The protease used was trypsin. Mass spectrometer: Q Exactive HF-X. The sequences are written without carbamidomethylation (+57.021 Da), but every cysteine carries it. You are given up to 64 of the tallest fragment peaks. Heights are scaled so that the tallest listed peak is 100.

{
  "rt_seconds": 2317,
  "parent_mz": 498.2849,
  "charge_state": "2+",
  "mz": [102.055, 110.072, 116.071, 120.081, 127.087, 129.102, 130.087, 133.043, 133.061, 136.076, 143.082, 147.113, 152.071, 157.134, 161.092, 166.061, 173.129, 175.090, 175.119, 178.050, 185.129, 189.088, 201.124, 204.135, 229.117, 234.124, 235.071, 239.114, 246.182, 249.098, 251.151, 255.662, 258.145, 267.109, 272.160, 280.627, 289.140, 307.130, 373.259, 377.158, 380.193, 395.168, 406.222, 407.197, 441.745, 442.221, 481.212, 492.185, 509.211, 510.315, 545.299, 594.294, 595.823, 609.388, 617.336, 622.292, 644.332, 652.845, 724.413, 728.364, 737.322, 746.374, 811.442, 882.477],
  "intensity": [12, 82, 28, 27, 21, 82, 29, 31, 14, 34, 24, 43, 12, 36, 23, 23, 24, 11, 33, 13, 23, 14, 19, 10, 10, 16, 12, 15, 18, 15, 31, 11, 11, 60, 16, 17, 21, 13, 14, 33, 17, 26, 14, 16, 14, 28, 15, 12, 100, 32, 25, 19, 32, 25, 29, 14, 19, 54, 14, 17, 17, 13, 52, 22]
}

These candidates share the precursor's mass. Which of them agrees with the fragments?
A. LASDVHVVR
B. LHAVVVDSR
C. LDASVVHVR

Choose A, LASDVHVVR. Looking at matched b and y ions, we get 12 for A, 4 for B and 7 for C.

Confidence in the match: 99%
Peak labels: H immonium = 110.07, a2 = 157.13, y1 = 175.12, b2 = 185.13, y4(2+) = 255.66, b3 = 272.16, y3 = 373.26, y7(2+) = 406.22, y8(2+) = 441.75, y4 = 510.32, y5 = 609.39, y6 = 724.41, y7 = 811.44, y8 = 882.48